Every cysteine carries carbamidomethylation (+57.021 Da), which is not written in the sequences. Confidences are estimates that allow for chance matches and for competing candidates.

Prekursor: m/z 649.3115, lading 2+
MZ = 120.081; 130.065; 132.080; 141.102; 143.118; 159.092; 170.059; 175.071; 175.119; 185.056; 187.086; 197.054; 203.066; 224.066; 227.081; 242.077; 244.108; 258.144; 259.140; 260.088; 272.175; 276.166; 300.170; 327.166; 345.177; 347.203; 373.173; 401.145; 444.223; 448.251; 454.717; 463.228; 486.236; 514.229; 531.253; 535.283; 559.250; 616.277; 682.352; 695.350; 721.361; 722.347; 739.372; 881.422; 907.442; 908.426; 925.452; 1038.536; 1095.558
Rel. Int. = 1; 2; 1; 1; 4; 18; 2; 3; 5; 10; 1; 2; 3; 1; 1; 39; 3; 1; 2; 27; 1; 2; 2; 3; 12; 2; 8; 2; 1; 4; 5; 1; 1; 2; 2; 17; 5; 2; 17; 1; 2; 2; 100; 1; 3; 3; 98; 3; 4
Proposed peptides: {"DSGLWGFSTATR": "99%"}
Modified residues: none
Chemical formula: C57H84N16O19
Theoretical neutral mass: 1296.6099 Da
Precursor error: -1.1 ppm
Intensity explained: 94%
From protein: Cytochrome b-c1 complex subunit 1, mitochondrial (COR1, P07256)
Species: Saccharomyces cerevisiae
Precursor neutral mass: 1296.608 Da
Order not fixed by the main ion series: D1-S2
Ions assigned: 120.081 is imm. F; 159.092 is imm. W; 175.071 is a2; 175.119 is y1; 185.056 is b2-18; 203.066 is b2; 242.077 is b3-18; 244.108 is internal WG; 258.144 is internal SGL; 259.140 is y2-17; 260.088 is b3; 272.175 is internal LW-28; 276.166 is y2; 300.170 is internal LW; 345.177 is a4; 347.203 is y3; 373.173 is b4; 444.223 is internal SGLW; 448.251 is y4; 454.717 is y8-17^2+; 463.228 is y8^2+; 531.253 is a5; 535.283 is y5; 559.250 is b5; 616.277 is b6; 682.352 is y6; 721.361 is y7-18; 722.347 is y7-17; 739.372 is y7; 907.442 is y8-18; 908.426 is y8-17; 925.452 is y8; 1038.536 is y9; 1095.558 is y10

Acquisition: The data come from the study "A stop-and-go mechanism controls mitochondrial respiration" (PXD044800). organism=Saccharomyces cerevisiae. Recorded for this sample: material: mitochondria. The peptides come from proteins digested with trypsin. Recorded on Orbitrap Exploris 480.